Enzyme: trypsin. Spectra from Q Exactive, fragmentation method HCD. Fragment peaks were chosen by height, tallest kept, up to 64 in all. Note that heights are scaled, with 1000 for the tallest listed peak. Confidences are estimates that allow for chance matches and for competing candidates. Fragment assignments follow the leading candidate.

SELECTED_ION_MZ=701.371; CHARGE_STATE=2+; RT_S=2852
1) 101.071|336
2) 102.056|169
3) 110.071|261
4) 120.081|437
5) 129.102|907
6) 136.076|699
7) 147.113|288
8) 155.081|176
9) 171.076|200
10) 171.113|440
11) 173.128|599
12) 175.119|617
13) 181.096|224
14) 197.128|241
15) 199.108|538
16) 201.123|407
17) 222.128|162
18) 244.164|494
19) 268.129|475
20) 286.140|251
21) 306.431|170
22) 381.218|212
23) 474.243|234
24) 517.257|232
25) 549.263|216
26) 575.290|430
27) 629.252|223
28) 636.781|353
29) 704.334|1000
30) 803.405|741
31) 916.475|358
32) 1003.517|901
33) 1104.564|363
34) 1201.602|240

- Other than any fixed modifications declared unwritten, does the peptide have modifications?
  Nope.

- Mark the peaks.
  175.119: y1, 474.243: y4, 575.290: y5, 704.334: y6, 803.405: y7, 1003.517: y9, 1104.564: y10, 201.123: b2, 173.128: a2, 171.113: internal PT-CO, 181.096: internal PT-H2O, 199.108: internal PT, 268.129: internal PTS-H2O, 286.140: internal PTS, 101.071: immonium Q, 102.056: immonium E

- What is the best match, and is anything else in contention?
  {"SLPTSLVETGQNR": 0.99}